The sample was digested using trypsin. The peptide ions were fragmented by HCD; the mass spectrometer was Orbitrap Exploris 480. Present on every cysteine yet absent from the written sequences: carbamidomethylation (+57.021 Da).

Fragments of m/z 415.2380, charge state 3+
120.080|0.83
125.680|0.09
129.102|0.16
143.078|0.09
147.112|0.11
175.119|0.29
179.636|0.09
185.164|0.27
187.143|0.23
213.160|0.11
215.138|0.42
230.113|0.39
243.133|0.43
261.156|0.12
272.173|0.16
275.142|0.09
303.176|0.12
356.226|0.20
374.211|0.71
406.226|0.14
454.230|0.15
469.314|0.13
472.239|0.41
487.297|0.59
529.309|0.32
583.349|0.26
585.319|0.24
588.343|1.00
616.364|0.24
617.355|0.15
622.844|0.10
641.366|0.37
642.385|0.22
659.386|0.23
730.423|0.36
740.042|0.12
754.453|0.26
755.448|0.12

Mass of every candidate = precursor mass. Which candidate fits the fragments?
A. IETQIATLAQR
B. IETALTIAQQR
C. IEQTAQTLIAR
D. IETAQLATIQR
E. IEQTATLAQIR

A fits best. Match counts for b and y ions: 9 for A, 3 for B, 3 for C, 4 for D and 4 for E.

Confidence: 99%
Peak assignments: 175.119 is y1; 303.176 is y2; 374.211 is y3; 487.297 is y4; 588.343 is y5; 659.386 is y6; 243.133 is b2; 472.239 is b4; 585.319 is b5; 641.366 is y6-18; 754.453 is y7-18; 755.448 is y7-17; 454.230 is b4-18; 215.138 is a2; 230.113 is internal TQ